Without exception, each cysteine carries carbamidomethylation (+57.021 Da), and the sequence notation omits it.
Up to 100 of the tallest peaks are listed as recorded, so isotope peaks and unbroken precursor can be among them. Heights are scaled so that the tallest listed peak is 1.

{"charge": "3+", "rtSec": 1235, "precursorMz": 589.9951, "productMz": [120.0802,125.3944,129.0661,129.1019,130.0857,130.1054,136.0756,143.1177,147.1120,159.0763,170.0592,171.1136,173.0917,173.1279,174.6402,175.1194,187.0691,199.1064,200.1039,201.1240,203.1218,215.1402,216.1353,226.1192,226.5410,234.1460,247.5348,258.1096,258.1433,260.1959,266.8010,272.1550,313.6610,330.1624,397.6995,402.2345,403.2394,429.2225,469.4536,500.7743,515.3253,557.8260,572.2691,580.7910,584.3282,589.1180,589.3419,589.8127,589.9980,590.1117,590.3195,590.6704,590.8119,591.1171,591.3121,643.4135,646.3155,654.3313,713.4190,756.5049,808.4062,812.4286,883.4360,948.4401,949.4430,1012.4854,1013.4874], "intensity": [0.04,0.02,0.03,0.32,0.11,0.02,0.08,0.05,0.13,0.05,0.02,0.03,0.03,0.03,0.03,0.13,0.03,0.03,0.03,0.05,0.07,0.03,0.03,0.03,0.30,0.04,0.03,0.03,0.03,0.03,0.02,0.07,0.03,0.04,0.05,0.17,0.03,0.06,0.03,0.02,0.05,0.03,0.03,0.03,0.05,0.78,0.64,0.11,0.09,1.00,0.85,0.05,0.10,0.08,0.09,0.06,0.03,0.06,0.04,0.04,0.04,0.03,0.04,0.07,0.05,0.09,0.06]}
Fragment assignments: 147.11 y1+; 234.15 y2+; 402.23 y4+; 515.33 y5+; 643.41 y6+; 756.50 y7+; 557.83 y11++; 159.08 b2+; 429.22 b4+; 654.33 b6+; 883.44 b9+; 1012.49 b10+; 129.10 y1-H2O+; 130.09 y1-NH3+; 216.14 y2-H2O+; 397.70 b8-H2O++; 584.33 precursor-NH3+++; 590.00 precursor+++; 258.11 GAE internal; 130.11 y1-H2O+ iso1; 403.24 y4+ iso1; 1013.49 b10+ iso1
Proposed sequence: TGRNPQTGAEIKIPASK
Confidence in the match: 0.99
Other contenders: nothing close
Mods: none | Molecular formula: C75H130N24O25 | Calculated mass: 1766.9639 Da | Share of listed intensity explained: 23% | Bond coverage: 10 of 16 | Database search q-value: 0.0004 | Measured neutral mass: 1766.963 Da | Order not shown by the fragments: T1-G2, R3-N4, P5-Q6, T7-A9, P14-A15

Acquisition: Proteins run on SDS-PAGE (short or long migration), excised from a single band, with or without cysteine reduction/alkylation, trypsin digestion; Orbitrap Exploris 480 data-dependent acquisition. Sample details: material: tomb wall material. The protein sample was treated with trypsin for digestion. MS/MS acquired on Orbitrap Exploris 480.